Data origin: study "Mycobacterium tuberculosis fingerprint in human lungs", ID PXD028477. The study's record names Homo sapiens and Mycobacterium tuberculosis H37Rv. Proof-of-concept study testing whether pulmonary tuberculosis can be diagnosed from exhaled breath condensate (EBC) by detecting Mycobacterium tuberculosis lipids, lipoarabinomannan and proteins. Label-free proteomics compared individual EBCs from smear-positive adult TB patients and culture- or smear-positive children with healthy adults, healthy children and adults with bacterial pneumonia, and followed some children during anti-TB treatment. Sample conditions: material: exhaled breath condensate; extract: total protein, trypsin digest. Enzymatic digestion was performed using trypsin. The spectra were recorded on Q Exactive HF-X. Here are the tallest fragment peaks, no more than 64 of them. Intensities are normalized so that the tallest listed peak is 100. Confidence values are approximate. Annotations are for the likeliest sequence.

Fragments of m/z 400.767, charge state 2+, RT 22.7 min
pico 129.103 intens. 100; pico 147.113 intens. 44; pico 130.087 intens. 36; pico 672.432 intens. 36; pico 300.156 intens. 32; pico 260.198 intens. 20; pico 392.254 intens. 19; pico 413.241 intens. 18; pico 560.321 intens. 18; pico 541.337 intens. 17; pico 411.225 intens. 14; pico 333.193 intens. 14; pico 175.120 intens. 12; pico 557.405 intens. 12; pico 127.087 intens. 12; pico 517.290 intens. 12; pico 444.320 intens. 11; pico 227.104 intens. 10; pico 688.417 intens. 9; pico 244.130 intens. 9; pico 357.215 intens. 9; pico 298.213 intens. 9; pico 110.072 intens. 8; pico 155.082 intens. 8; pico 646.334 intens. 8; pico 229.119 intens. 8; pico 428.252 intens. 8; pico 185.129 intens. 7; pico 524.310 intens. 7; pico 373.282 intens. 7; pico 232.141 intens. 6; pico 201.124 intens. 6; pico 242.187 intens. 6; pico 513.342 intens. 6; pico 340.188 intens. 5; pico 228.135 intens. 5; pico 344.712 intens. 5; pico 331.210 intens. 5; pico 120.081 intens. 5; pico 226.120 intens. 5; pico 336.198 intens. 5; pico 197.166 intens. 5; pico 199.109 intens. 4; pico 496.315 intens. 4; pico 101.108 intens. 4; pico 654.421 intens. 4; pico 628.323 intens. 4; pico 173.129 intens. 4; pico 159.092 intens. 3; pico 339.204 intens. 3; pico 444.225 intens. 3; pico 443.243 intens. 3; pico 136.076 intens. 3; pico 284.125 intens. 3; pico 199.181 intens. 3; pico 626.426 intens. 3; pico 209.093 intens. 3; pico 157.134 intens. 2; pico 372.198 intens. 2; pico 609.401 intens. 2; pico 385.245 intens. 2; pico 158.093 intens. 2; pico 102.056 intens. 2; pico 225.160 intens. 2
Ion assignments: a1+ = 101.108, y1-H2O+ = 129.103, y1-NH3+ = 130.087, y1+ = 147.113, int IA-CO = 157.134, int IA = 185.129, int DI-CO = 201.124, b2-H2O+ = 226.120, b2-NH3+ = 227.104, int DI = 229.119, y2-H2O+ = 242.187, b2+ = 244.130, y2+ = 260.198, int IAL = 298.213, int DIA = 300.156, b3-H2O+ = 339.204, b3-NH3+ = 340.188, b3+ = 357.215, y3+ = 373.282, p-NH3++ = 392.254, b4-NH3+ = 411.225, int DIAL = 413.241, b4+ = 428.252, y4+ = 444.320, a5+ = 513.342, b5-NH3+ = 524.310, b5+ = 541.337, y5+ = 557.405, a6+ = 626.426, b6+ = 654.421, y6+ = 672.432
Assignment: KDIALLK
Chance of being right: 99%
Could also be: nothing close
Chemical formula: C37H69N9O10
Explained intensity: 72%
Backbone bonds with an ion: 6 of 6
Measured neutral mass: 799.519 Da